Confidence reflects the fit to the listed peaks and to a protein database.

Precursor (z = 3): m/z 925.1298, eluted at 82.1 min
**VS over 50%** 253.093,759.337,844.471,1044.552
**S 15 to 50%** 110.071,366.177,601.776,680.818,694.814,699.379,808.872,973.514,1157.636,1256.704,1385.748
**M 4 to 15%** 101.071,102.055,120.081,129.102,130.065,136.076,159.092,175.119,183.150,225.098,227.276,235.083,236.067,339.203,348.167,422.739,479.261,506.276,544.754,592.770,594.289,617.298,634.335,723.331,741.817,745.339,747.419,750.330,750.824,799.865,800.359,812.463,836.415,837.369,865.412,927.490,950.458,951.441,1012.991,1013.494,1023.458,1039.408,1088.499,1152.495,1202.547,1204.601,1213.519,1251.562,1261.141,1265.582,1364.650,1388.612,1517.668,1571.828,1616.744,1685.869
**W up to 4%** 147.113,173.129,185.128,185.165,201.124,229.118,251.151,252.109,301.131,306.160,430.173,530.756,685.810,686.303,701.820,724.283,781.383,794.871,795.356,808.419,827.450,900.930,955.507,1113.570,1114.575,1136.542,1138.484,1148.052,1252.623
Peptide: DHLLDELDHNWEVLAEPIQTVMR 99%
Modifications: none
Chemical formula: C122H189N33O39S
Precursor mass error: +4.8 ppm
Share of listed intensity explained: 80%
Bond coverage: 20 of 22
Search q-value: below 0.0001
Neutral mass: 2772.368 Da
Stretches of unproven order: D1-H2, T20-V21
Fragment annotation:
101.071 → imm Q
102.055 → imm E
110.071 → imm H
159.092 → imm W
173.129 → int(TV-CO)
175.119 → y1
185.128 → int(LA)
201.124 → int(TV)
225.098 → a2
229.118 → int(LD)
235.083 → b2-H2O
251.151 → int(HL)
252.109 → int(HN)
253.093 → b2
301.131 → int(NW)
306.160 → y2
339.203 → int(PIQ)
348.167 → b3-H2O
366.177 → b3
422.739 → y7++
430.173 → int(NWE)
479.261 → b4
506.276 → y4
544.754 → b9++
592.770 → b10-H2O++
594.289 → b5
601.776 → b10++
634.335 → y5
685.810 → b11-H2O++
686.303 → b11-NH3++
694.814 → b11++
723.331 → b6
747.419 → y6
750.330 → b12-H2O++
750.824 → b12-NH3++
759.337 → b12++
799.865 → b13-H2O++
800.359 → b13-NH3++
808.419 → a7
808.872 → b13++
827.450 → y7-NH3
836.415 → b7
844.471 → y7
865.412 → b14++
900.930 → b15++
951.441 → b8
955.507 → y8-H2O
973.514 → y8
1044.552 → y9
1088.499 → b9
1148.052 → y19++
1157.636 → y10
1202.547 → b10
1204.601 → y20++
1252.623 → y21-NH3++
1256.704 → y11
1261.141 → y21++
1385.748 → y12
1388.612 → b11
1517.668 → b12
1571.828 → y13
1616.744 → b13
1685.869 → y14

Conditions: The digest was prepared with trypsin. Fragmentation technique: HCD.